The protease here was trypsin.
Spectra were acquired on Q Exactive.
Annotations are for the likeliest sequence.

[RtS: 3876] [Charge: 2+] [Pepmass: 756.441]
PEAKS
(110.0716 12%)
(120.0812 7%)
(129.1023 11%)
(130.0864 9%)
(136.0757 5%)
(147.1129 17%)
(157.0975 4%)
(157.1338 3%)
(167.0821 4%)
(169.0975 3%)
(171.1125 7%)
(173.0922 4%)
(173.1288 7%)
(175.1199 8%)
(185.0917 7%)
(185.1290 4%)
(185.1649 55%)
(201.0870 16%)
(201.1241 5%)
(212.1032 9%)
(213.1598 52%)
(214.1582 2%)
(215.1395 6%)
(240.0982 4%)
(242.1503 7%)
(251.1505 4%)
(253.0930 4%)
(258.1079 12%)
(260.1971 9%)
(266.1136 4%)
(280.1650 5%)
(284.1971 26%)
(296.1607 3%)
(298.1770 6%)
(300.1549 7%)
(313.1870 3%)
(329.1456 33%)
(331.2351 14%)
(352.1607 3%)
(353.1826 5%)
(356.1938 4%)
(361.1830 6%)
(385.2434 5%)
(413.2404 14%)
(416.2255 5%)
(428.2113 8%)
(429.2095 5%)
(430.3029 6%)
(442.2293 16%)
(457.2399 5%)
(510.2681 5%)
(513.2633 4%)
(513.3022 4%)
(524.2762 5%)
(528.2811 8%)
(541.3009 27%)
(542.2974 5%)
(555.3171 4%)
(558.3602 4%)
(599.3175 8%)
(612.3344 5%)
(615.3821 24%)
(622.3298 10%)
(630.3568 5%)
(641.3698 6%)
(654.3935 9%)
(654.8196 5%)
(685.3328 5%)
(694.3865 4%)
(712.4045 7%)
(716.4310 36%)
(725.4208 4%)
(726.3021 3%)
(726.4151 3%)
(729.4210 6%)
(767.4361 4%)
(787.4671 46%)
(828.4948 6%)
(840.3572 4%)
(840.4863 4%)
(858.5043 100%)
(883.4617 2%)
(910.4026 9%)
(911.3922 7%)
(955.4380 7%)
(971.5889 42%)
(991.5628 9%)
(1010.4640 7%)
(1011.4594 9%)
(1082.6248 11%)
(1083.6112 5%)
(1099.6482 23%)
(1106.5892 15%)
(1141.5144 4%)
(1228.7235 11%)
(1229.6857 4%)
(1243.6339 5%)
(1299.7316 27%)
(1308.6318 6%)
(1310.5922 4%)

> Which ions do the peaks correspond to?
129.1023 = y1-H2O | 130.0864 = y1-NH3 | 147.1129 = y1 | 157.1338 = internal IA-CO | 171.1125 = internal VA | 173.0922 = internal AT | 185.1290 = internal IA | 185.1649 = a2 | 201.0870 = internal AE | 213.1598 = b2 | 240.0982 = internal EQ-H2O | 242.1503 = internal QI | 258.1079 = internal EQ | 260.1971 = y2 | 284.1971 = b3 | 300.1549 = internal VAE | 313.1870 = internal QIA | 329.1456 = internal AEQ | 331.2351 = y3 | 385.2434 = a4 | 413.2404 = b4 | 428.2113 = internal VAEQ | 430.3029 = y4 | 442.2293 = internal AEQI | 513.3022 = a5 | 524.2762 = b5-NH3 | 541.3009 = b5 | 558.3602 = y6 | 615.3821 = y7 | 716.4310 = y8 | 725.4208 = b7 | 787.4671 = y9 | 858.5043 = y10 | 971.5889 = y11 | 1082.6248 = y12-NH3 | 1099.6482 = y12 | 1299.7316 = y14

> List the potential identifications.
IVAEQIAATGGAVAIK, probability 0.99

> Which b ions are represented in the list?
b2, b3, b4, b5 and b7.